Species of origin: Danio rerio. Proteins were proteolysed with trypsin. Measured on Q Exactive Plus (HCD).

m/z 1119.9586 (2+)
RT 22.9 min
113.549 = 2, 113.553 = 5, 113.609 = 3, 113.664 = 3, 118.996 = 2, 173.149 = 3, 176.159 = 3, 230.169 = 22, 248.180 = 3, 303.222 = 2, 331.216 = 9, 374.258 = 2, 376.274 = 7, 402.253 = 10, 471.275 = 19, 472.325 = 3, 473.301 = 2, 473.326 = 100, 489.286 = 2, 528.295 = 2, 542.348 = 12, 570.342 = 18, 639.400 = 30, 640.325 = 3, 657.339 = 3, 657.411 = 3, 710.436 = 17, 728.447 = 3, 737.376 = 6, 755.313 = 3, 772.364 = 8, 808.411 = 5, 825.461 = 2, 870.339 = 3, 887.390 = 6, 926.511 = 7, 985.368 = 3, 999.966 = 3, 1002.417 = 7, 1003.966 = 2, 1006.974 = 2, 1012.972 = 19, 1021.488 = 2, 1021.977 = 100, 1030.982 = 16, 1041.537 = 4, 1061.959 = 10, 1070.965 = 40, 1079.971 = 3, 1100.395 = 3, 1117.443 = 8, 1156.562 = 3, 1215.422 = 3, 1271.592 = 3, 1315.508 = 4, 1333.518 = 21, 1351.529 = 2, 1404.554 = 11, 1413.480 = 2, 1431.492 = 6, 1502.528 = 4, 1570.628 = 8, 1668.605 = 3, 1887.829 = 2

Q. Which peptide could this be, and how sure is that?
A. (+229.16)-TAS(+79.97)GEDDDDTDAPS(+79.97)PK(+229.16) [0.99]

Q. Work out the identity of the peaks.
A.
| m/z | ion |
|---|---|
| 230.17 | whole tag |
| 303.22 | a1 |
| 331.22 | b1 |
| 374.26 | a2 |
| 376.27 | y1 |
| 402.25 | b2 |
| 471.28 | b3-H3PO4 |
| 473.33 | y2 |
| 528.30 | b4-H3PO4 |
| 542.35 | y3-H3PO4 |
| 639.40 | y4-H3PO4 |
| 640.33 | y3 |
| 657.34 | b5-H3PO4 |
| 710.44 | y5-H3PO4 |
| 737.38 | y4 |
| 755.31 | b5 |
| 772.36 | b6-H3PO4 |
| 808.41 | y5 |
| 825.46 | y6-H3PO4 |
| 870.34 | b6 |
| 887.39 | b7-H3PO4 |
| 926.51 | y7-H3PO4 |
| 985.37 | b7 |
| 1002.42 | b8-H3PO4 |
| 1041.54 | y8-H3PO4 |
| 1070.97 | p-H3PO4++ |
| 1100.40 | b8 |
| 1117.44 | b9-H3PO4 |
| 1156.56 | y9-H3PO4 |
| 1215.42 | b9 |
| 1271.59 | y10-H3PO4 |
| 1333.52 | b11-H3PO4 |
| 1404.55 | b12-H3PO4 |
| 1413.48 | b11-H2O |
| 1431.49 | b11 |
| 1502.53 | b12 |
| 1668.61 | b14-H3PO4 |

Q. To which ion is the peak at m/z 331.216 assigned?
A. The annotation at m/z 331.216 is b1, which stands for the first residue (T), charge 1+.